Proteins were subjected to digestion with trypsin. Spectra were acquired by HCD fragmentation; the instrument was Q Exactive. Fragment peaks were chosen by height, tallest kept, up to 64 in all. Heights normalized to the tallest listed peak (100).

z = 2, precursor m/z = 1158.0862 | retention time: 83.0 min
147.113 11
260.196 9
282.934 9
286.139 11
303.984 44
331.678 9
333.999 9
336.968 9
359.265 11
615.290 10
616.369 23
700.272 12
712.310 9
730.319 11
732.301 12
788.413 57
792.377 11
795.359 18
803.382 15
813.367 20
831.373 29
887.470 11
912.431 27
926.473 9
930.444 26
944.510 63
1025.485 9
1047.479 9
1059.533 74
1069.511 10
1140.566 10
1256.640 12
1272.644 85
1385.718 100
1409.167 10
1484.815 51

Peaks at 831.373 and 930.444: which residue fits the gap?
Gap of 99.071 observed, consistent with residue mass 99.068 for valine (V).

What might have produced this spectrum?
VTTEDDGLVLNVDGVGDQEVIK
Assignment confidence: 99%

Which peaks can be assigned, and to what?
147.113 = y1+ | 260.196 = y2+ | 286.139 = int(DGL) | 359.265 = y3+ | 616.369 = y5+ | 700.272 = b7-H2O+ | 788.413 = y7+ | 803.382 = a8+ | 813.367 = b8-H2O+ | 831.373 = b8+ | 887.470 = y8+ | 912.431 = b9-H2O+ | 930.444 = b9+ | 944.510 = y9+ | 1059.533 = y10+ | 1256.640 = b12+ | 1272.644 = y12+ | 1385.718 = y13+ | 1484.815 = y14+

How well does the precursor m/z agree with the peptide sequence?
m/z (calc) = 1158.0843; error = +1.7 ppm.

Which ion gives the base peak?
The ion at m/z 1385.718 is y13+, corresponding to the last 13 residues (LNVDGVGDQEVIK), charge 1+.